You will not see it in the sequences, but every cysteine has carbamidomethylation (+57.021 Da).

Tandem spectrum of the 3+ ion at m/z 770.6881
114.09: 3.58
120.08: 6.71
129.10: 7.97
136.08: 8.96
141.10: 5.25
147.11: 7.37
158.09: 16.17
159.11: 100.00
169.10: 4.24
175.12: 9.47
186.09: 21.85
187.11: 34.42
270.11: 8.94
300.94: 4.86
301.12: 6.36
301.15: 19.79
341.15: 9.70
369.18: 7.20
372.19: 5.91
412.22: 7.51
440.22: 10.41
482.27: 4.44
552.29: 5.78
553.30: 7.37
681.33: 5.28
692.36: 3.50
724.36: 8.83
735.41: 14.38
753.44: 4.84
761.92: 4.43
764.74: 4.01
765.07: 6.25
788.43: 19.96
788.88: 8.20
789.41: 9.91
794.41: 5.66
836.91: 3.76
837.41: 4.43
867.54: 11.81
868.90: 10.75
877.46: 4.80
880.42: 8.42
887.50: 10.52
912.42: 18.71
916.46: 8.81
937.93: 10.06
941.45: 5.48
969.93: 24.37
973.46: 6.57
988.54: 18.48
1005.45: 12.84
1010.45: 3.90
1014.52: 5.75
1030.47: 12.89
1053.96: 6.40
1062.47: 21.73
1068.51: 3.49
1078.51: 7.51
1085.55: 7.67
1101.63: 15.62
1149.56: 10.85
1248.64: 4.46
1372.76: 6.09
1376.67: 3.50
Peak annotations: imm F 120.08, y1-NH3 158.09, a2 159.11, b2-H2O 169.10, y1 175.12, NA internal 186.09, b2 187.11, NAD internal 301.12, b3 301.15, b4 372.19, y4 552.29, y5 681.33, y12-CH4SO 2+ 692.36, y12 2+ 724.36, y13 2+ 788.88, y6 794.41, y14-CH4SO 2+ 836.91, y14-CH4SO 2+ M+1 837.41, y14 2+ 868.90, y15-CH4SO 2+ 880.42, y15 2+ 912.42, y16-CH4SO 2+ 937.93, y7 941.45, y16 2+ 969.93, y17-CH4SO 2+ 973.46, y17 2+ 1005.45, y8-CH4SO 1014.52, y18-NH3 2+ 1053.96, y18 2+ 1062.47, y8 1078.51, y9-CH4SO 1085.55, y9 1149.56, y11 1376.67
Putative IDs:
1. SVNADSCEAQVAHM[Oxidation]IETFER: 99%
Modifications: oxidation on M14
Monoisotopic mass: 2309.0052 Da
Mass error: +16.1 ppm
Bonds covered: 15 of 19
Protein match: M20/M25/M40 family metallo-hydrolase (RAK27_06580, A0AAW9K1W3)
Location: 252-271
Precursor neutral mass: 2309.042 Da
Order not shown by the fragments: S1-V2, Q10-V11, T17-E19

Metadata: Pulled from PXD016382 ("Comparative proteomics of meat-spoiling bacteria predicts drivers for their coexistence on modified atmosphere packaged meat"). The sample: material: bacterial cells; medium: meat simulation medium; time: exponential growth phase. Digestion was done with trypsin. MS instrument: Q Exactive HF-X | fragmentation: HCD.